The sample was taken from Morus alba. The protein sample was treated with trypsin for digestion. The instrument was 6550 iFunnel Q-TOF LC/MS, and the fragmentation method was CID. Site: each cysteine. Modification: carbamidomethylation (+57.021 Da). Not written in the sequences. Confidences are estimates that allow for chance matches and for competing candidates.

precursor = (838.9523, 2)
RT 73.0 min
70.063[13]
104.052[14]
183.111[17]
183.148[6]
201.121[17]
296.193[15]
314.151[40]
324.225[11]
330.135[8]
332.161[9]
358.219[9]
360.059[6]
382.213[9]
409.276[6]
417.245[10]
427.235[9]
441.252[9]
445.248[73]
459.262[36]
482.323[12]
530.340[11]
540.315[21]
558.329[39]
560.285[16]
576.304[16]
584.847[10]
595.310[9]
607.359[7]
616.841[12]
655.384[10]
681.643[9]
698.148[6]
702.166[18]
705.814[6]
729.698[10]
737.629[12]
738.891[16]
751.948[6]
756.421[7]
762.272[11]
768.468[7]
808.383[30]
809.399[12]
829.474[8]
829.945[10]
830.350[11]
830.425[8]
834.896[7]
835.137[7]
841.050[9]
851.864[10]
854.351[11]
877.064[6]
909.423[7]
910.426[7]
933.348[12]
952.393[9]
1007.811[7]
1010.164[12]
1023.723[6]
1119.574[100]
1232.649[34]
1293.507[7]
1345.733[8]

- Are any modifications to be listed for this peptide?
  No modification to report.

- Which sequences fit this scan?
    VTMILPLTGPQYSEK: very high, 99%

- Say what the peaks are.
    70.06 imm(P)
  104.05 imm(M)
  183.11 b2-H2O
  201.12 b2
  314.15 b3-H2O
  324.23 internal-ILP
  332.16 b3
  427.24 b4-H2O
  445.25 b4
  459.26 internal-TMIL
  530.34 a5
  540.32 b5-H2O
  558.33 b5
  560.29 y10(2+)
  655.38 b6
  738.89 y13(2+)
  768.47 b7
  808.38 y7
  829.95 p-H2O(2+)
  830.43 p-NH3(2+)
  909.42 y8
  910.43 y8+i
  1119.57 y10
  1232.65 y11
  1345.73 y12

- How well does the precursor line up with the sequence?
  Calc. m/z 838.9500, error +2.7 ppm.